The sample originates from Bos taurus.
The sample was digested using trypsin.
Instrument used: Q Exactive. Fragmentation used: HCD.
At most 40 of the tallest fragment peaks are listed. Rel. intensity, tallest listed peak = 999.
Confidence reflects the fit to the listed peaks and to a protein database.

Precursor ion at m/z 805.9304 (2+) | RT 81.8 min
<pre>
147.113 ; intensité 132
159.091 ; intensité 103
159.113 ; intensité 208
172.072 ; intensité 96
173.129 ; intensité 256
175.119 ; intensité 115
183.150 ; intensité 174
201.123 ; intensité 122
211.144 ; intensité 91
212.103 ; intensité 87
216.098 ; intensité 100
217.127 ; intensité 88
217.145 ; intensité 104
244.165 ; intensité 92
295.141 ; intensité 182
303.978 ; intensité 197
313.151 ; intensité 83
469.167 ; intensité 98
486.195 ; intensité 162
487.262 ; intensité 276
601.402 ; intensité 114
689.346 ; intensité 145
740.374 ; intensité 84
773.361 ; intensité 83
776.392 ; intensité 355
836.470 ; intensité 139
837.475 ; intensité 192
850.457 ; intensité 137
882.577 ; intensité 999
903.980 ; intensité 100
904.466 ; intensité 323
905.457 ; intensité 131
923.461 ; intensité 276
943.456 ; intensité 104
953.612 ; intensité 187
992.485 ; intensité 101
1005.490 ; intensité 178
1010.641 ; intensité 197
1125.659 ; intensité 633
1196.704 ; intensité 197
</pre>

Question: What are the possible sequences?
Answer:
* GNENAN[+0.9840]GAPAITLLVR [99%]

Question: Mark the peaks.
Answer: {"y(8)": 882.58, "y(11)": 1125.66, "y(10)": 1010.64, "y(12)": 1196.70, "y(9)": 953.61, "b(5)": 486.20, "y(1)": 175.12, "y(5)": 601.40, "b(5)-NH3": 469.17, "b(2)": 172.07}

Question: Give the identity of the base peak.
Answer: The peak at m/z 882.577 is the ion y(8), which here means the last 8 residues (PAITLLVR), charge 1+.